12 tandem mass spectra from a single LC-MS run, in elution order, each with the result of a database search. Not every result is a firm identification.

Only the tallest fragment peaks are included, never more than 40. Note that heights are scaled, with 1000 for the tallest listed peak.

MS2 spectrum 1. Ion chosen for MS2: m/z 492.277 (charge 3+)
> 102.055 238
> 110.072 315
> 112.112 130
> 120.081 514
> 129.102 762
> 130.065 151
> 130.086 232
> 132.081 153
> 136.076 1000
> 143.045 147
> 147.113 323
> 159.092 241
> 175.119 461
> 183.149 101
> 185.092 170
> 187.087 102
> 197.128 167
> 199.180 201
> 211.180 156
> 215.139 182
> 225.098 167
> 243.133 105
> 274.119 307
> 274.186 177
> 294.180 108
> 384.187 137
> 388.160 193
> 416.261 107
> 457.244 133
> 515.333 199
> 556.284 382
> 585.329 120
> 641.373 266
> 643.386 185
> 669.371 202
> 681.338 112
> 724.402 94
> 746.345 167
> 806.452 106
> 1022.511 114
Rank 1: [Carbamidomethyl]-RGEVGIYQVQLR (confidence 65%)
Observed mass: 1473.809 Da
Interpreted peaks: {"175.12": "y1", "416.26": "y3", "515.33": "y4", "643.39": "y5", "806.45": "y6", "556.28": "b5", "669.37": "b6", "641.37": "a6", "102.06": "imm E", "136.08": "imm Y"}

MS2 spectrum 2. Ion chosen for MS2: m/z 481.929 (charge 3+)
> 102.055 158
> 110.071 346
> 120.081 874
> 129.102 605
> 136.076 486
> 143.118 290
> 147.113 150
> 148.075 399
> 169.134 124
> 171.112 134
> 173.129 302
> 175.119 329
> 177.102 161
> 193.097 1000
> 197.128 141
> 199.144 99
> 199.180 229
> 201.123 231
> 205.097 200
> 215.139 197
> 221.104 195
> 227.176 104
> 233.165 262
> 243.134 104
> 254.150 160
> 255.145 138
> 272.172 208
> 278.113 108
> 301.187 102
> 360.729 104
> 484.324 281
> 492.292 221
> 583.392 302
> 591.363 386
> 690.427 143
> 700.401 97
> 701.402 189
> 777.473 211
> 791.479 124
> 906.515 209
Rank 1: [Carbamidomethyl]-YGFIEGHVVIPR (confidence 70%)
Observed mass: 1442.765 Da
Interpreted peaks: {"175.12": "y1", "272.17": "y2", "484.32": "y4", "583.39": "y5", "360.73": "y6^2", "777.47": "y7", "906.52": "y8", "278.11": "b2", "255.15": "y2-17", "193.10": "a1", "177.10": "GF-28 internal", "199.14": "VV internal", "205.10": "GF internal", "215.14": "IE-28 internal", "243.13": "IE internal", "102.06": "imm E", "110.07": "imm H", "120.08": "imm F", "136.08": "imm Y"}

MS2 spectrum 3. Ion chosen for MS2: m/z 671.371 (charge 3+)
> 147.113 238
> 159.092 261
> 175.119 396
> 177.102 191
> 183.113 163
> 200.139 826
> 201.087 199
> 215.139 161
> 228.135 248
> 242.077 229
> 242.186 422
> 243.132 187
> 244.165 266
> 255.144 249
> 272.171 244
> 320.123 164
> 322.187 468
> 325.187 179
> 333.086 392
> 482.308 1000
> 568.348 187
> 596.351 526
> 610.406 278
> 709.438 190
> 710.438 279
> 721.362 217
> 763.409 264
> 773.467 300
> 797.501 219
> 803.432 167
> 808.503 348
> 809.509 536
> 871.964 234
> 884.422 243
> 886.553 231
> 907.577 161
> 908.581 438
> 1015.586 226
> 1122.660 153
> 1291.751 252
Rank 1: [Carbamidomethyl]-VLHGEQYLELYKPLPR (confidence 65%)
Observed mass: 2011.091 Da
Interpreted peaks: {"175.12": "y1", "272.17": "y2", "482.31": "y4", "610.41": "y5", "773.47": "y6", "886.55": "y7", "1015.59": "y8", "1291.75": "y10", "803.43": "y13^2", "871.96": "y14^2", "721.36": "b6", "884.42": "b7", "255.14": "y2-17", "242.19": "a2"}

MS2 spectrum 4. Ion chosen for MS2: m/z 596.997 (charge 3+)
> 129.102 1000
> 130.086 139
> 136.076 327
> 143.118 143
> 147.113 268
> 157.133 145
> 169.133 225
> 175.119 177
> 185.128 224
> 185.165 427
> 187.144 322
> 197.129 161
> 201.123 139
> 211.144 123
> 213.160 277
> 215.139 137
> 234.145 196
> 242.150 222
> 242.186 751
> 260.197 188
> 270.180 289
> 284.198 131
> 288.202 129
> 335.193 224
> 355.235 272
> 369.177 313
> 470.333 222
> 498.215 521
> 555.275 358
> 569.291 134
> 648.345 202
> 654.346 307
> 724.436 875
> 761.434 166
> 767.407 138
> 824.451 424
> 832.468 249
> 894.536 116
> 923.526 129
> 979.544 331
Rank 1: [Carbamidomethyl]-VLPVGDEVVGIVGYTSK (confidence 60%)
Observed mass: 1787.969 Da
Interpreted peaks: {"147.11": "y1", "234.15": "y2", "335.19": "y3", "555.28": "y5", "654.35": "y6", "824.45": "y8", "923.53": "y9", "270.18": "b2", "767.41": "b7", "130.09": "y1-17", "129.10": "a1", "242.19": "a2", "169.13": "PV-28 internal", "185.17": "IV-28 internal", "197.13": "PV internal", "211.14": "LP internal", "213.16": "IV internal", "369.18": "PVGD internal", "136.08": "imm Y"}

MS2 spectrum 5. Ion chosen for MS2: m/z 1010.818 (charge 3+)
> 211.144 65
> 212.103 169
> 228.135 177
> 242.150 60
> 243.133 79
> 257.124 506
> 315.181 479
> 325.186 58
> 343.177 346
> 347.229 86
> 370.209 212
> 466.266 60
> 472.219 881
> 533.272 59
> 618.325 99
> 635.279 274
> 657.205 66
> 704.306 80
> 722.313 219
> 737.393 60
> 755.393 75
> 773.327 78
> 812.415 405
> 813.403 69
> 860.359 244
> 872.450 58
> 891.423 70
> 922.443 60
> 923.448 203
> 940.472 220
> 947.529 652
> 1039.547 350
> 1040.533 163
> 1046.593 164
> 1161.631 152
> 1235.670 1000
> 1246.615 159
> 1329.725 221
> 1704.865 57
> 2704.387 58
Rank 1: [Carbamidomethyl]-VWEYSSSIQNSDNDLPVVQGSSSFSLK (confidence 40%)
Observed mass: 3029.432 Da
Interpreted peaks: {"347.23": "y3", "755.39": "y7", "812.42": "y8", "940.47": "y9", "1039.55": "y10", "1235.67": "y12", "343.18": "b2", "472.22": "b3", "635.28": "b4", "722.31": "b5", "923.45": "y9-17", "704.31": "b5-18", "315.18": "a2", "211.14": "LP internal", "228.14": "VQ internal", "242.15": "IQ internal"}

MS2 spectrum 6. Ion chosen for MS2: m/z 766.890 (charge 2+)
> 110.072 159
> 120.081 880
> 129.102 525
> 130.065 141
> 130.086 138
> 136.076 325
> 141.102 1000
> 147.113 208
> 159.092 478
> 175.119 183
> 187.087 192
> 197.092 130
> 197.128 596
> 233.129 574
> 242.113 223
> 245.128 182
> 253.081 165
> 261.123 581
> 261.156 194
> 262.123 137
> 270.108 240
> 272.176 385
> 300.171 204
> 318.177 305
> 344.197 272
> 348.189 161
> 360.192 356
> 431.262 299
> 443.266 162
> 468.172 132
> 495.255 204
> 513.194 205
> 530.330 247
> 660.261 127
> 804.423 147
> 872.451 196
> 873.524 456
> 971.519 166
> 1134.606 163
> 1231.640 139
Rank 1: [Carbamidomethyl]-DPENFPFVVLGNK (confidence 65%)
Observed mass: 1531.765 Da
Interpreted peaks: {"147.11": "y1", "261.16": "y2", "318.18": "y3", "431.26": "y4", "530.33": "y5", "873.52": "y8", "270.11": "b2", "513.19": "b4", "660.26": "b5", "129.10": "y1-18", "130.09": "y1-17", "242.11": "a2", "344.20": "PFV internal", "443.27": "PFVV internal", "120.08": "imm F"}

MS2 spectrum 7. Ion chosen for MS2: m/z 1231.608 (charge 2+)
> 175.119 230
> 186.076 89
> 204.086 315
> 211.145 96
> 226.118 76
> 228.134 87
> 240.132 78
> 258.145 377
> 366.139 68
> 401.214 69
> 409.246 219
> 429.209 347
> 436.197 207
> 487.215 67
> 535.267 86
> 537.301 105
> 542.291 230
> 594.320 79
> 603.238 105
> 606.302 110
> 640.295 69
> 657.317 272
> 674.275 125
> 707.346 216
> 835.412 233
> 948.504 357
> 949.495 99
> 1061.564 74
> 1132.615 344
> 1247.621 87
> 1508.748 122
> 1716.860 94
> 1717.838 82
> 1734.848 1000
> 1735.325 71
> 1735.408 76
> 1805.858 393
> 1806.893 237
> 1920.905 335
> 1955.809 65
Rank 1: [Carbamidomethyl]-ISGNLDAPEGGFDAILQTAVC[Carbamidomethyl]TR (confidence 70%)
Observed mass: 2461.201 Da
Interpreted peaks: {"175.12": "y1", "436.20": "y3", "535.27": "y4", "606.30": "y5", "707.35": "y6", "835.41": "y7", "948.50": "y8", "1061.56": "y9", "1132.62": "y10", "1247.62": "y11", "1508.75": "y14", "1734.85": "y16", "1805.86": "y17", "1920.91": "y18", "258.15": "b2", "429.21": "b4", "542.29": "b5", "657.32": "b6", "1716.86": "y16-18", "1717.84": "y16-17", "240.13": "b2-18", "640.30": "b6-17", "401.21": "a4", "228.13": "NL internal", "603.24": "PEGGFD internal"}

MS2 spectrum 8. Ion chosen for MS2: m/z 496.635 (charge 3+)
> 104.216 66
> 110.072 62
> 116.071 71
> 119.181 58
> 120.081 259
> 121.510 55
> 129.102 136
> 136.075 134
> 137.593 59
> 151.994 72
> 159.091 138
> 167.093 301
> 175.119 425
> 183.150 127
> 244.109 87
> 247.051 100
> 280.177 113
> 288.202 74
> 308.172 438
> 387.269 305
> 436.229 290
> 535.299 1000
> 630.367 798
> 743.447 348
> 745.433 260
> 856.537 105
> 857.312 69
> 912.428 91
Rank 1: [Carbamidomethyl]-HLAGVPLIGWVLR (confidence 45%); H[Carbamidomethyl]LAGVPLIGWVLR (confidence 25%)
Observed mass: 1486.883 Da
Interpreted peaks under the best match: {"175.12": "y1", "288.20": "y2", "387.27": "y3", "630.37": "y5", "743.45": "y6", "856.54": "y7", "308.17": "b2", "436.23": "b4", "535.30": "b5", "745.43": "b7", "167.09": "a1", "280.18": "a2", "244.11": "GW internal", "110.07": "imm H", "159.09": "imm W"}

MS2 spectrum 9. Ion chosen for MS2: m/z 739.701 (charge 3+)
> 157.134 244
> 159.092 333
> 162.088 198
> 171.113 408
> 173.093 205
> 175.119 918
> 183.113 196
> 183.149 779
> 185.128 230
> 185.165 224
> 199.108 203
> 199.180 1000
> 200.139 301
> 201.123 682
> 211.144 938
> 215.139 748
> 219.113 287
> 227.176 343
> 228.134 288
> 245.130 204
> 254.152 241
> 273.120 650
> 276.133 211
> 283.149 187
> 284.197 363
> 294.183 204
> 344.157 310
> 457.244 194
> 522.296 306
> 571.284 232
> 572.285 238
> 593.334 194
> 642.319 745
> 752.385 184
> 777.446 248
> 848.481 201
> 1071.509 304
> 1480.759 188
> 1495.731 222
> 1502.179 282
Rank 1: [Carbamidomethyl]-SQALNAFGSGDYTAAIAFLDK (confidence 40%)
Observed mass: 2216.081 Da
Interpreted peaks: {"522.30": "y4", "593.33": "y5", "777.45": "y7", "848.48": "y8", "273.12": "b2", "344.16": "b3", "457.24": "b4", "571.28": "b5", "642.32": "b6", "276.13": "AFG internal"}

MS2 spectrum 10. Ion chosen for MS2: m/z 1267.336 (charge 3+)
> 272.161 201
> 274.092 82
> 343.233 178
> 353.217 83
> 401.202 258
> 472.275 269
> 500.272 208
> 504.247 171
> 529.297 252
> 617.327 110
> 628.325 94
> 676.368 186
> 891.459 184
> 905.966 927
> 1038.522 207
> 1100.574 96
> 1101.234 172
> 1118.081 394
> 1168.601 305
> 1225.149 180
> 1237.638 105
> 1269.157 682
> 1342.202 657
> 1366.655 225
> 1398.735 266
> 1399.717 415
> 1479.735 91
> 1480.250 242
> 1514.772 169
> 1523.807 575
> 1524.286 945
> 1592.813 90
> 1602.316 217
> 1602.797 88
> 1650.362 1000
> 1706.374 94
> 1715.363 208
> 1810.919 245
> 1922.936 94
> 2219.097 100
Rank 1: VTGLEPGVSYIFSLTPVLDGVRGPEASVTQTPVC[Carbamidomethyl]PR via the M+1 peak (confidence 90%)
Modifications: carbamidomethylation on C34 | Bond coverage: 9 of 35 | Observed mass: 3798.986 Da (M+1 peak)
Interpreted peaks: {"628.33": "y5", "1810.92": "y17", "905.97": "y17^2", "1118.08": "y21^2", "1168.60": "y22^2", "1225.15": "y23^2", "1342.20": "y25^2", "1398.74": "y26^2", "1523.81": "y28^2", "1650.36": "y31^2", "500.27": "b5", "1514.77": "y28-18^2", "1592.81": "y30-18^2", "1706.37": "y32-17^2", "353.22": "b4-18", "472.28": "a5", "272.16": "TGL internal", "401.20": "TGLE internal", "504.25": "PGVSY internal", "617.33": "PGVSYI internal"}

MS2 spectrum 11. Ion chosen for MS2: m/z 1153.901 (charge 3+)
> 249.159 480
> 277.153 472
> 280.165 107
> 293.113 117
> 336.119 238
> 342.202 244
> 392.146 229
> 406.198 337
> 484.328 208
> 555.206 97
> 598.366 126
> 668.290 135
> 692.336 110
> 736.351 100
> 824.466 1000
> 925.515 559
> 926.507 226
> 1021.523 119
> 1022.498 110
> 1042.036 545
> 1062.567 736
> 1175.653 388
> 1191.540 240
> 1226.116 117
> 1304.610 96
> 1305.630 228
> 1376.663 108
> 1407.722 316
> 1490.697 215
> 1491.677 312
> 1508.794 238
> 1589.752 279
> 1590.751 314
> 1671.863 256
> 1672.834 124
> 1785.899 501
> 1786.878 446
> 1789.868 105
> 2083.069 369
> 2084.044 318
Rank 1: LYEFDLIDGYFPTVNYTTMIHTPENPVIR via the M+1 peak (confidence 65%)
Observed mass: 3458.681 Da (M+1 peak)
Interpreted peaks: {"484.33": "y4", "598.37": "y5", "824.47": "y7", "925.52": "y8", "1062.57": "y9", "1175.65": "y10", "1407.72": "y12", "1508.79": "y13", "1671.86": "y14", "1785.90": "y15", "2083.07": "y18", "1042.04": "y18^2", "277.15": "b2", "406.20": "b3", "668.29": "b5", "1376.66": "b11", "249.16": "a2", "293.11": "YE internal", "336.12": "DGY internal", "342.20": "DLI internal", "392.15": "EFD internal", "555.21": "YEFD internal"}

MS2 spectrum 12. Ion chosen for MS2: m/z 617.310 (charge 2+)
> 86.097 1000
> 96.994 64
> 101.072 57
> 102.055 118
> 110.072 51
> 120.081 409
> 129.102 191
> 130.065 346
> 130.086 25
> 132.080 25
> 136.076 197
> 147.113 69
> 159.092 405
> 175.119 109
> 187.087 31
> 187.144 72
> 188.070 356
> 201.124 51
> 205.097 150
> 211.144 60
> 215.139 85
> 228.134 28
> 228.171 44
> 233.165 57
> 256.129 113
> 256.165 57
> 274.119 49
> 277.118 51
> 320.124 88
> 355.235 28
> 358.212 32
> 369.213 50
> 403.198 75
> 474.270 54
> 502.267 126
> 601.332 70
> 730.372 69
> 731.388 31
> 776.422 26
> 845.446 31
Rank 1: [Carbamidomethyl]-TPFVVEIADW (confidence 60%)
Observed mass: 1232.605 Da
Interpreted peaks: {"205.10": "y1", "320.12": "y2", "256.13": "b2", "403.20": "b3", "502.27": "b4", "601.33": "b5", "730.37": "b6", "187.09": "y1-18", "228.13": "a2", "474.27": "a4", "86.10": "imm L/I", "102.06": "imm E", "120.08": "imm F", "159.09": "imm W"}

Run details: This sample is of Homo sapiens origin. Sample details: strain: HBLAK; material: cultured cells; genotype: empty vector control; health: benign urothelial; medium: CnT-Prime epithelial culture medium. The protease used was trypsin. Fragmentation was carried out by HCD, with Q Exactive as the instrument.